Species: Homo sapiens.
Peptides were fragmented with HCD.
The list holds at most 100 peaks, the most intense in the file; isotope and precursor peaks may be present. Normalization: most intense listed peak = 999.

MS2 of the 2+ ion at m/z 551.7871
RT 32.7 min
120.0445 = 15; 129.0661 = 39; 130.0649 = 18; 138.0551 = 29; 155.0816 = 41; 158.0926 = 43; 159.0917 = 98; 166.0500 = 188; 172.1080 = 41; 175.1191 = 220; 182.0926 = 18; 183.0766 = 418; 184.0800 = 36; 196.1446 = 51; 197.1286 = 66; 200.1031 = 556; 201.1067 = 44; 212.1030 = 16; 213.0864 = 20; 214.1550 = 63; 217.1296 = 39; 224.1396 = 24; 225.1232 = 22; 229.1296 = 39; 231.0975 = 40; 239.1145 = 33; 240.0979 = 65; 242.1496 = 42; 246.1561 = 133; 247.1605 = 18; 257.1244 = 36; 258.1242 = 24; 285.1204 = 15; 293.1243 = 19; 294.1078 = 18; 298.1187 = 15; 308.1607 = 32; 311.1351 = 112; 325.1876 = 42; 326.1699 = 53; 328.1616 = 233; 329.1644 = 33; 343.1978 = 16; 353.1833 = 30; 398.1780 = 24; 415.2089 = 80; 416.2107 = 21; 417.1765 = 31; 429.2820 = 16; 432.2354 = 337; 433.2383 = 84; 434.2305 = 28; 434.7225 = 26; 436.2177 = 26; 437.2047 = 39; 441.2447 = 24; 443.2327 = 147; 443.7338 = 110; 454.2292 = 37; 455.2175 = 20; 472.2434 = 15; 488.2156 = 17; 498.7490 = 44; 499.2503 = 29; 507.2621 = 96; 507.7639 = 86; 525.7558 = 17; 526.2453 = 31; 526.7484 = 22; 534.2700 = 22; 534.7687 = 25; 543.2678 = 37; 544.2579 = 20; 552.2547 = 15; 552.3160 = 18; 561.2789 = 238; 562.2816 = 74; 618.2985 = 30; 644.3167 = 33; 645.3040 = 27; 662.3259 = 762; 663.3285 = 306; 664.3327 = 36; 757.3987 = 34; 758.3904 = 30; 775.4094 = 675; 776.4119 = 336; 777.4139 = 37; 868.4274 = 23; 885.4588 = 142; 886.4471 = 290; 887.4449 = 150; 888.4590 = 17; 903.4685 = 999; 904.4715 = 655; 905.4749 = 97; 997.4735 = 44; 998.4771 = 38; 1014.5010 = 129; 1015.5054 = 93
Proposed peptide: AQQLTEWAR, high, 99%
Modified residues: none
Calculated mass: 1101.5567 Da
Precursor mass error: +2.7 ppm
Cleavages seen: 7 of 8
From protein: Protein kinase C and casein kinase substrate in neurons protein 2 (PACSIN2, Q9UNF0)
Protein positions: 56-64
Residues the ladder does not order: A1-Q2
Interpreted peaks: 158.0926: y1-NH3; 159.0917: Imm-W; 172.1080: a2; 175.1191: y1; 182.0926: b2-H2O; 183.0766: b2-NH3; 184.0800: b2-NH3 M+1; 200.1031: b2; 201.1067: b2 M+1; 213.0864: int(TE-H2O); 214.1550: int(QL-CO); 229.1296: y2-NH3; 231.0975: int(TE); 242.1496: int(QL); 246.1561: y2; 247.1605: y2 M+1; 257.1244: int(QQ); 258.1242: int(WA); 311.1351: b3-NH3; 325.1876: int(QLT-H2O); 328.1616: b3; 329.1644: b3 M+1; 343.1978: int(QLT); 415.2089: y3-NH3; 416.2107: y3-NH3 M+1; 417.1765: int(TEW); 432.2354: y3; 433.2383: y3 M+1; 441.2447: b4; 443.2327: y7-H2O++; 443.7338: y7-H2O++ M+1; 472.2434: int(QLTE); 488.2156: int(TEWA); 507.2621: y8-H2O++; 507.7639: y8-H2O++ M+1; 543.2678: precursor-NH3++; 561.2789: y4; 562.2816: y4 M+1; 644.3167: y5-H2O; 645.3040: y5-NH3; 662.3259: y5; 663.3285: y5 M+1; 664.3327: y5 M+2; 757.3987: y6-H2O; 758.3904: y6-NH3; 775.4094: y6; 776.4119: y6 M+1; 777.4139: y6 M+2; 885.4588: y7-H2O; 886.4471: y7-NH3; 887.4449: y7-NH3 M+1; 903.4685: y7; 904.4715: y7 M+1; 905.4749: y7 M+2; 1014.5010: y8-NH3; 1015.5054: y8-NH3 M+1